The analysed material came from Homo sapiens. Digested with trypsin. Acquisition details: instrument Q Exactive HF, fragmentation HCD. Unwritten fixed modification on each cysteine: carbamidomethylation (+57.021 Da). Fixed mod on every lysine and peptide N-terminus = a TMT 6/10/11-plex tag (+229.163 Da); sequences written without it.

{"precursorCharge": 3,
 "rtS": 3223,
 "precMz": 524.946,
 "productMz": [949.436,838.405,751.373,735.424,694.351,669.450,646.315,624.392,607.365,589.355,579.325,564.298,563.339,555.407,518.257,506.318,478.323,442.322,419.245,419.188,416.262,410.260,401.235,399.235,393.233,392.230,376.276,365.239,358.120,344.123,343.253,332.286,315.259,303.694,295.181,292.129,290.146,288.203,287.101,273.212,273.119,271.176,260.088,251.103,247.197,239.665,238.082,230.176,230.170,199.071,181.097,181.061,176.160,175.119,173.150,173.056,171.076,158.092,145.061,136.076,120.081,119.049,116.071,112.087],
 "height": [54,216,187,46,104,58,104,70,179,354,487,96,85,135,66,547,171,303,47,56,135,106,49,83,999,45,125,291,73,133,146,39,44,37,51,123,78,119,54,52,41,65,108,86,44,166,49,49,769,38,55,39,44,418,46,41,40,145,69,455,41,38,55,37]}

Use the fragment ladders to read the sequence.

The precursor ion at m/z 524.946 carries charge 3+, so its neutral mass is 1571.816 Da.

y ions: C-terminus first, starting mass water plus a proton (19.018):
y1 175.119: +156.101 = R
y2 288.203: +113.084 = L/I
y3 416.262: +128.059 = Q
y4 579.325: +163.063 = Y
y5 694.351: +115.026 = D
y6 751.373: +57.022 = G
y7 838.405: +87.032 = S
The gap from the last y ion to the whole peptide (MH+) is 734.42, which corresponds to an unresolved gap

In the b series, reading runs from the N-terminus and begins at a proton (1.007):
b1 393.233: +392.226 = Y with the terminal +229.16
b2 506.318: +113.085 = L/I
b3 607.365: +101.047 = T
b4 735.424: +128.059 = Q

This spectrum was matched to YITQSGDYQLR, which has a computed mass of 1571.815 Da. The steps do not tell L from I, so the letters chosen there are not shown by the ladders.

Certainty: 99%
Marked peaks:
- y(1), 175.119
- y(2), 288.203
- y(3), 416.262
- y(4), 579.325
- y(5), 694.351
- y(6), 751.373
- y(7), 838.405
- b(1), 393.233
- b(2), 506.318
- b(3), 607.365
- b(4), 735.424
- y(1)-NH3, 158.092
- y(2)-NH3, 271.176
- y(3)-NH3, 399.235
- y(8)-NH3, 949.436
- b(3)-H2O, 589.355
- a(1), 365.239
- a(2), 478.323
- int(SG), 145.061
- int(GD), 173.056
- int(SGD), 260.088
- int(QSG), 273.119
- int(YQ), 292.129
- R-NH3 immonium, 112.087
- Y immonium, 136.076
- intact tag, 230.170